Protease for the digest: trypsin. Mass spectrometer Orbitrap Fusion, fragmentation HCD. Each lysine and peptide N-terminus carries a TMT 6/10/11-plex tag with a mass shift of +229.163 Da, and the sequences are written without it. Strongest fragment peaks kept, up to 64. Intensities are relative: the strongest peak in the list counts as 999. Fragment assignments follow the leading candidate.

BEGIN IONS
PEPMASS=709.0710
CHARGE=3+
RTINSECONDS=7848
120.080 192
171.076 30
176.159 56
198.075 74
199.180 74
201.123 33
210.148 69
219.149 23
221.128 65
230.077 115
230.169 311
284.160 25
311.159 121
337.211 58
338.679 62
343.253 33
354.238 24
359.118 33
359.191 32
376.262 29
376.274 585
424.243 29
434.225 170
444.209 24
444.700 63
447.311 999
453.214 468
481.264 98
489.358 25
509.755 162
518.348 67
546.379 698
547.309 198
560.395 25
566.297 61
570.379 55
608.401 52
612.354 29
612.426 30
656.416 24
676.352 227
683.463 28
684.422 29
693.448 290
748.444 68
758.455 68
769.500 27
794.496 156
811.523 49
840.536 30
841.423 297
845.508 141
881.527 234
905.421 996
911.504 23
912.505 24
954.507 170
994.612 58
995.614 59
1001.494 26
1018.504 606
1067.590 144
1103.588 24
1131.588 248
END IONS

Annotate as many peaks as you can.
376.274 [y(1) +K]; 447.311 [y(2) +A]; 546.379 [y(3) +V]; 693.448 [y(4) +F]; 794.496 [y(5) +T]; 881.527 [y(6) +S]; 994.612 [y(7) +L]; 434.225 [b(2) +GM[Oxidation]]; 547.309 [b(3) +L]; 676.352 [b(4) +E]; 905.421 [b(6) +ND]; 1018.504 [b(7) +L]; 1131.588 [b(8) +L]; 612.354 [b(4)-CH4SO]; 841.423 [b(6)-CH4SO]; 954.507 [b(7)-CH4SO]; 1067.590 [b(8)-CH4SO]; 1103.588 [a(8)]; 201.123 [internal LS]; 230.077 [internal ND]; 359.118 [internal END]; 120.080 [immonium F]; 230.169 [intact tag]; 995.614 [y(7) M+1]

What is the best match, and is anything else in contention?
GM[Oxidation]LENDLLLSTFVAK (near certain)

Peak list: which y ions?
y1, y2, y3, y4, y5, y6 and y7.